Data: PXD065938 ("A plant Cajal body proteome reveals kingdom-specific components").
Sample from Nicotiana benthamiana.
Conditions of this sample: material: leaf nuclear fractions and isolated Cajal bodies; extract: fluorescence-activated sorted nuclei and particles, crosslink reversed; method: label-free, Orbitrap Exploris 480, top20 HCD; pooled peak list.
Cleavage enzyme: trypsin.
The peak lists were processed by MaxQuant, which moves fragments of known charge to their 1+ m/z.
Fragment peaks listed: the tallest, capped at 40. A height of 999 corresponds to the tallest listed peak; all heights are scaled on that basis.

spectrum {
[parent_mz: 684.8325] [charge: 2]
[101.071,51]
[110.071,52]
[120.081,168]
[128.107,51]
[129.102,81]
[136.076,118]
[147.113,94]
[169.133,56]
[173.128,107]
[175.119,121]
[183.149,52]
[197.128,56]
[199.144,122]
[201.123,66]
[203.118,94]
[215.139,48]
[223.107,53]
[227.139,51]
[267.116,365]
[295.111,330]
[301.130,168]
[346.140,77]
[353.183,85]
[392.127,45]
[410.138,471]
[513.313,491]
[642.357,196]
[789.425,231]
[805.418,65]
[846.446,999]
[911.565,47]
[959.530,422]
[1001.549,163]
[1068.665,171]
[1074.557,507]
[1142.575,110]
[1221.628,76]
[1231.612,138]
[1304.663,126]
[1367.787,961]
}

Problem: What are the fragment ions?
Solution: y1 175.119 | y4 513.313 | y5 642.357 | y6 789.425 | y7 846.446 | y8 959.530 | y9 1074.557 | y10 1221.628 | b2 295.111 | b3 410.138 | b3-CH4SO 346.140 | b3-H2O 392.127 | a2 267.116 | imm Q 101.071 | imm F 120.081

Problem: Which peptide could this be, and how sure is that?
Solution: M(+15.99)FDLGFEPQIR
Assignment confidence: 0.99
Other possibilities: -

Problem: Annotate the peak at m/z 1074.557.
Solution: It is y9 at m/z 1074.557: the last 9 residues (DLGFEPQIR), charge 1+.